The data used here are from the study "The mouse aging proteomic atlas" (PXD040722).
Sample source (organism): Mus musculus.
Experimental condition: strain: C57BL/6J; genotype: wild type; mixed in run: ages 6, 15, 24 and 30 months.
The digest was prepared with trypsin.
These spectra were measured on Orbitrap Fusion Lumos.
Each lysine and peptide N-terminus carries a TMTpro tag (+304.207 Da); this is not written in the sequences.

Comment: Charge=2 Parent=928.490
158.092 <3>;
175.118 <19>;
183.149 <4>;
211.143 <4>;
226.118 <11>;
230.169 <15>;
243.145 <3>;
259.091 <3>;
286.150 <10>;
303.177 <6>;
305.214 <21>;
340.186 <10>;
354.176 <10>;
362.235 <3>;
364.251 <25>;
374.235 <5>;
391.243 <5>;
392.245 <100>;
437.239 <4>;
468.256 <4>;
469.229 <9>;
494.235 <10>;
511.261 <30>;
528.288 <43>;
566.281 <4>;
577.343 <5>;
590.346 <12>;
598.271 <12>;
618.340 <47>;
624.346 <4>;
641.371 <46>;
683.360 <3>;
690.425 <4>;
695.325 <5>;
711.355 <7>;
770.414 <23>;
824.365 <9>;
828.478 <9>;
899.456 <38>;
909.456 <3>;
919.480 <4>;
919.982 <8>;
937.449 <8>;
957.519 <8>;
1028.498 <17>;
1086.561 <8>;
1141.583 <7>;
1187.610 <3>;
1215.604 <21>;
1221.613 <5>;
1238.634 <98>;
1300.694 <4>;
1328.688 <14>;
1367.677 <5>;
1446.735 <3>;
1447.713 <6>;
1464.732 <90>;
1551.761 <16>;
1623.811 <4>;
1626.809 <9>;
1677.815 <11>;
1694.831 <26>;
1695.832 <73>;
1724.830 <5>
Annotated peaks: {"y1 +R": 175.118, "y2 +Q": 303.177, "y4 +PQ": 528.288, "y5 +L": 641.371, "y6 +E": 770.414, "y7 +E": 899.456, "y8 +E": 1028.498, "y9 +L": 1141.583, "y10 +P": 1238.634, "y11 +E": 1367.677, "y12 +P": 1464.732, "b1 +S": 392.245, "b3 +PE": 618.340, "b5 +PL": 828.478, "b6 +E": 957.519, "b7 +E": 1086.561, "b8 +E": 1215.604, "b9 +L": 1328.688, "y1-NH3": 158.092, "y2-NH3": 286.150, "y4-NH3": 511.261, "y5-NH3": 624.346, "y10-NH3": 1221.613, "y12-NH3": 1447.713, "a1": 364.251, "a3": 590.346, "a8": 1187.610, "a9": 1300.694, "precursor-H2O²⁺": 919.480, "precursor-NH3²⁺": 919.982, "internal PL-CO": 183.149, "internal PL": 211.143, "internal PQ": 226.118, "internal EE": 259.091, "internal EPL": 340.186, "internal PQQ": 354.176, "internal PEPL": 437.239, "internal EPLE": 469.229, "internal PEPLE": 566.281, "internal PLEEE": 598.271, "internal PEPLEE": 695.325, "internal PLEEEL": 711.355, "whole tag": 305.214}
Candidates:
1) SPEPLEEELPQQR: 0.99
PTMs: only the fixed ones | Theoretical neutral mass: 1854.9648 Da | From protein: Large ribosomal subunit protein uL23m (Mrpl23, O35972) | Protein positions: 118-130 | Protein's organism: Mus musculus | Measured neutral mass: 1854.965 Da | Order taken from the database: P10-Q11